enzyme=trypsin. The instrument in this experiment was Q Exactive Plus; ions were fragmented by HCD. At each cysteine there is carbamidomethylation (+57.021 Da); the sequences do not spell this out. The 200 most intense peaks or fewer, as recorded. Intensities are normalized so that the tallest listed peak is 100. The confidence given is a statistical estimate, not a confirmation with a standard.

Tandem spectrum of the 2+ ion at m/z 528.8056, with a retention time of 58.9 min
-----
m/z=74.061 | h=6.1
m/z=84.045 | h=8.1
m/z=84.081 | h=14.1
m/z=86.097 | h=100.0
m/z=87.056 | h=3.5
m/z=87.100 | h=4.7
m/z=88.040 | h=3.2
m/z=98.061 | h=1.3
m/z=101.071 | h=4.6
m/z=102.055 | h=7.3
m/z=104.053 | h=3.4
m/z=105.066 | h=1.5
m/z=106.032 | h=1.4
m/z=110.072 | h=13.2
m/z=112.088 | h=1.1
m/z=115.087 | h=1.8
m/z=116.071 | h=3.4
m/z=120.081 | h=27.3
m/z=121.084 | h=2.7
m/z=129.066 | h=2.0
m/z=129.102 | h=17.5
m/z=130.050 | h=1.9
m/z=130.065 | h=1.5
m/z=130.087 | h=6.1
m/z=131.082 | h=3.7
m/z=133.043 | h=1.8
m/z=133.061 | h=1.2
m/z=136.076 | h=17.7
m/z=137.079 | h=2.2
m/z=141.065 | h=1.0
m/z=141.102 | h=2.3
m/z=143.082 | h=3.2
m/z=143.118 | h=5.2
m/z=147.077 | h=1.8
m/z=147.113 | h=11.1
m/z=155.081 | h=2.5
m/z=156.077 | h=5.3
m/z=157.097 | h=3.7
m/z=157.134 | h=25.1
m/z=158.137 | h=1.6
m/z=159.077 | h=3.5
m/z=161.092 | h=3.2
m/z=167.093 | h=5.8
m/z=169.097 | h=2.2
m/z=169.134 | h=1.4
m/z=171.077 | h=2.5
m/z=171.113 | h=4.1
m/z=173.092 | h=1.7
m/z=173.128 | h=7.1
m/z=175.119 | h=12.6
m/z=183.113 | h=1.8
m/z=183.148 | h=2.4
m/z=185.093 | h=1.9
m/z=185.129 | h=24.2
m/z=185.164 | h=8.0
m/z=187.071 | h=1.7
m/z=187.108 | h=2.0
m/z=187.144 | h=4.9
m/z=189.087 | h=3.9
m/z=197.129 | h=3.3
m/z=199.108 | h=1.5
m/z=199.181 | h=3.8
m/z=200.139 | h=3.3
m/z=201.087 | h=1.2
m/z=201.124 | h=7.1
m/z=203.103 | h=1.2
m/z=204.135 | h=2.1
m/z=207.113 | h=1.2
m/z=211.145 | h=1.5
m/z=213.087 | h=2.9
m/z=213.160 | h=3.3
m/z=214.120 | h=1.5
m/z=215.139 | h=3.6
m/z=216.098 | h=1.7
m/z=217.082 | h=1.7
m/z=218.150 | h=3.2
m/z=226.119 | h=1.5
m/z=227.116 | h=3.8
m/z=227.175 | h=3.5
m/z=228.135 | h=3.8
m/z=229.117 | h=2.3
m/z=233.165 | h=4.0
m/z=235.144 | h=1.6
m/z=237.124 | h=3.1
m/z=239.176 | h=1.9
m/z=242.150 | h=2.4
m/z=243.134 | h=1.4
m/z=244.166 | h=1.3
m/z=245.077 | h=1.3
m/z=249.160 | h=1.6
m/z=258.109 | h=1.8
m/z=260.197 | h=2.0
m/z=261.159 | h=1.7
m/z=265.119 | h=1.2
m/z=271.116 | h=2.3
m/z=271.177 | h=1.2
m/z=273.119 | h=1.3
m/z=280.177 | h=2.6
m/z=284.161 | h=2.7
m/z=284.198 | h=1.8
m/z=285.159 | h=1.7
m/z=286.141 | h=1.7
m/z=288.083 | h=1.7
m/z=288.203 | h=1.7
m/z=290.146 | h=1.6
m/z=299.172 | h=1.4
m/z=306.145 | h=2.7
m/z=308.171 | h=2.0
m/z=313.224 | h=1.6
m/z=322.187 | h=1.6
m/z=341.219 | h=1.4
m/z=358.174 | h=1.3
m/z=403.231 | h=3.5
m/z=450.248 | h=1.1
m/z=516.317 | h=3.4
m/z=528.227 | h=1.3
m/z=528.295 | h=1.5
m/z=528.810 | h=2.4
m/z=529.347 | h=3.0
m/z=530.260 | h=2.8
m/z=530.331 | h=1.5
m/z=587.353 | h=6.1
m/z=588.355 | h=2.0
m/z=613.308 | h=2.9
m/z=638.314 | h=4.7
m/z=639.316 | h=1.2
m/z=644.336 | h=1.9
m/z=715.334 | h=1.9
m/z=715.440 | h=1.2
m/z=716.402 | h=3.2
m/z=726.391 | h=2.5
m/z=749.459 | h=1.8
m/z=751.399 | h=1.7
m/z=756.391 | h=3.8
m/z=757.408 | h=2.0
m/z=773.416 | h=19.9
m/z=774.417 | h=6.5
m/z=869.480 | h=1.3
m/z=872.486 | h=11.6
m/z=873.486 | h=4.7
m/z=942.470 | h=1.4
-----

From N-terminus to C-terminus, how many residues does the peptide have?
It has 10 residues.

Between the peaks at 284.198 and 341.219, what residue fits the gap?
Subtraction gives 57.021, which matches the residue mass of glycine (G) (57.021).

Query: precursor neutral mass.
M = (m/z − 1.00728) × 2 = 1055.597 Da.

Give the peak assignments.
- y1, 175.12
- y2, 290.15
- y3, 403.23
- y4, 516.32
- y5, 587.35
- y6, 716.40
- y7, 773.42
- y8, 872.49
- b2, 185.13
- b3, 284.20
- b4, 341.22
- y2-NH3, 273.12
- y7-NH3, 756.39
- b8-H2O, 749.46
- a2, 157.13
- a4, 313.22
- precursor++, 528.81
- int GEA, 258.11
- int VGE, 286.14
- E-H2O immonium, 84.05
- L/I immonium, 86.10
- D immonium, 88.04
- E immonium, 102.06
- R-NH3 immonium, 112.09
- L/I immonium M+1, 87.10
- a2 M+1, 158.14
- y5 M+1, 588.36
- y7 M+1, 774.42
- y8 M+1, 873.49

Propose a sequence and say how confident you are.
{"ALVGEAIIDR": "confident, 99%"}

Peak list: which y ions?
y1, y2, y3, y4, y5, y6, y7 and y8.

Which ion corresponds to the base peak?
m/z 86.097 = L/I immonium; the immonium ion of leucine or isoleucine.

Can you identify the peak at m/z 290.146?
The ion at m/z 290.146 is y2, corresponding to the last 2 residues (DR), charge 1+.

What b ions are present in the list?
b2, b3 and b4.